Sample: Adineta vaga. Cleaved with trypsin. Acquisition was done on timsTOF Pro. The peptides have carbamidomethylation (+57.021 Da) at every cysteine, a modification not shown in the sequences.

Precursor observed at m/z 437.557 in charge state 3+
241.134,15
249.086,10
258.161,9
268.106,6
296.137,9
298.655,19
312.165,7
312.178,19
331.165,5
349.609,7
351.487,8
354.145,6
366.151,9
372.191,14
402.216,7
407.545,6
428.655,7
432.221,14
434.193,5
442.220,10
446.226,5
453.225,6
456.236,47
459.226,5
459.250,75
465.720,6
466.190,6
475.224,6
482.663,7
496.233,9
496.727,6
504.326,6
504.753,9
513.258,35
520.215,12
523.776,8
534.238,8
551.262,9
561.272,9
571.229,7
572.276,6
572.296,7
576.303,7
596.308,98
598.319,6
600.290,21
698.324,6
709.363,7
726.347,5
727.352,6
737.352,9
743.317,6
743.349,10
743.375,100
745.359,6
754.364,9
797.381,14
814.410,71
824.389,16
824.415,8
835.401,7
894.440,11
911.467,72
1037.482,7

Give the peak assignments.
312.18 → y2+
459.25 → y3+
596.31 → y4+
298.66 → y4++
743.38 → y5+
372.19 → y5++
814.41 → y6+
911.47 → y7+
456.24 → y7++
513.26 → y8++
442.22 → y3-NH3+
726.35 → y5-NH3+
797.38 → y6-NH3+
894.44 → y7-NH3+
551.26 → b5-NH3+
698.32 → b6-NH3+
835.40 → b7-NH3+
258.16 → a2+
453.23 → internal PAFH
600.29 → internal PAFHF
737.35 → internal PAFHFH

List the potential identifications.
  WVNPAFHFHR, 99%

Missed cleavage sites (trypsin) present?
No, none.

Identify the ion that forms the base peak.
m/z 743.375 corresponds to y5+, i.e. the last 5 residues (FHFHR), charge 1+.

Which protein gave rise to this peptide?
Protein-tyrosine-phosphatase (EDS130_LOCUS1151, A0A813N1D9, Adineta ricciae), residues 296 to 305 (shared; other genes: 1).

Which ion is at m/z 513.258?
The ion y8++ gives the peak at m/z 513.258; it corresponds to the last 8 residues (NPAFHFHR), charge 2+.